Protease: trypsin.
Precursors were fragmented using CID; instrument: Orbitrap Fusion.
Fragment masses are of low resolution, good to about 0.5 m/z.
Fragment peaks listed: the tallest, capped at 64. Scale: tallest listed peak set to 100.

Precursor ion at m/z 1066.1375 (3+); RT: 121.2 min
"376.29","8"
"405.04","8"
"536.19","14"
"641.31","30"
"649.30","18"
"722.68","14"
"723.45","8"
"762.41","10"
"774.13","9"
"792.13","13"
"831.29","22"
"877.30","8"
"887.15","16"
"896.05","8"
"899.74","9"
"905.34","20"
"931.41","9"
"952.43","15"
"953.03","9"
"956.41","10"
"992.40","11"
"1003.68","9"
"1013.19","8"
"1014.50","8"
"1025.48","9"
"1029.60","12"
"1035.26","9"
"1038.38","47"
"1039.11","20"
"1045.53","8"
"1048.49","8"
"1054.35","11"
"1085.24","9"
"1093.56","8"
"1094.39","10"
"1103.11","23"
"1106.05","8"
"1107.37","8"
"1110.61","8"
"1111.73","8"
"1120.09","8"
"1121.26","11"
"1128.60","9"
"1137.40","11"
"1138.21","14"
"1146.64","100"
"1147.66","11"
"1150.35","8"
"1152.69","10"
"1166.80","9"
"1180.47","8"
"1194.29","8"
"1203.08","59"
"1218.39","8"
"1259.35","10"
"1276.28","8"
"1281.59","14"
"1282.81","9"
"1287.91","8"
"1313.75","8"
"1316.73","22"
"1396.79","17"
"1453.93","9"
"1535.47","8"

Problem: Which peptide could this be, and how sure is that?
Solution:
1. C[Carbamidomethyl]EDC[Carbamidomethyl]GGLLSEGDNQGC[Carbamidomethyl]YPLDGHILC[Carbamidomethyl]K[TMT6plex] - 99%

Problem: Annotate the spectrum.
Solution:
mz,ion
1146.64,y18++
1203.08,y19++
1038.38,y16++
641.31,y9++
1103.11,y17++
1316.73,y22++
831.29,y12++
905.34,b8
649.30,y3
1396.79,y23++
952.43,y14++
536.19,y2
1281.59,y9
792.13,b7
1137.40,y18-H2O++
1121.26,b10
992.40,b9
762.41,y4
956.41,y6
774.13,b7-H2O
1453.93,y24++
931.41,y23+++
1287.91,y21++
1535.47,b14
1150.35,a11
405.04,b3
376.29,y1
1218.39,b22++